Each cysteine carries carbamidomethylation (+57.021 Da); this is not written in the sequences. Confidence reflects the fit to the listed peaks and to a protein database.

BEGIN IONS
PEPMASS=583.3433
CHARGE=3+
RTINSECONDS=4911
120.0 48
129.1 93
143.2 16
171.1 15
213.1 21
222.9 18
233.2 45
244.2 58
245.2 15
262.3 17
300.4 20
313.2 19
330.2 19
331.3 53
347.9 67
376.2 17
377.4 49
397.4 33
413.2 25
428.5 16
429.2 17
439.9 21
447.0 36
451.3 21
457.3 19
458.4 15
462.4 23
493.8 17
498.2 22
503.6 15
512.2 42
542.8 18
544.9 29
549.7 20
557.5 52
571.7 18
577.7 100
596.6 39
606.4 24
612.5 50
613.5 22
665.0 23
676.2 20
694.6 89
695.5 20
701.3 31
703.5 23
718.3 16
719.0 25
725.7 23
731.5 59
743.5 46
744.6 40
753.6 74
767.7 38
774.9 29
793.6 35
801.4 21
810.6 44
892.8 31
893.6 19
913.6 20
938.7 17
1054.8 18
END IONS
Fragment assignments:
244.2	y2
331.3	y3
222.9	y4 2+
557.5	y5
694.6	y6
347.9	y6 2+
793.6	y7
397.4	y7 2+
892.8	y8
447.0	y8 2+
503.6	y9 2+
731.5	y13 2+
810.6	y15 2+
612.5	b6
743.5	b7
429.2	b8 2+
1054.8	b10
596.6	b11 2+
938.7	b9-NH3
801.4	b15 2+ or y15-H2O 2+
577.7	prec-H2O 3+
613.5	b6 isotope
695.5	y6 isotope
893.6	y8 isotope
Sequences that fit:
1) KASPDLMLVVHLLSPK - 99%
Modifications: none; Elemental formula: C80H138N20O21S; Theoretical neutral mass: 1747.0066 Da; Explained intensity: 47%; Bond coverage: 11 of 15; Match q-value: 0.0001; Precursor neutral mass: 1747.008 Da; Residues whose order the peaks leave open: A2-S3, P4-L6, P15-K16

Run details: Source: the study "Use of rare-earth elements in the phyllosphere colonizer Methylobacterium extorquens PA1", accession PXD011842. The origin of the sample is Methylorubrum extorquens PA1. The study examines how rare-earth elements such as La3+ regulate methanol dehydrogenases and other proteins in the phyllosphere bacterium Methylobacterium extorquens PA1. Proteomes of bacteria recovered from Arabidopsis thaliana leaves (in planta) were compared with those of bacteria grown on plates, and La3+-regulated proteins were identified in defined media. Conditions of this sample: strain: PA1; material: bacterial cells. Protein digestion was performed with trypsin. MS2 spectra: HCD, acquired on Orbitrap Fusion. The fragment scans are low resolution (about ±0.5 m/z).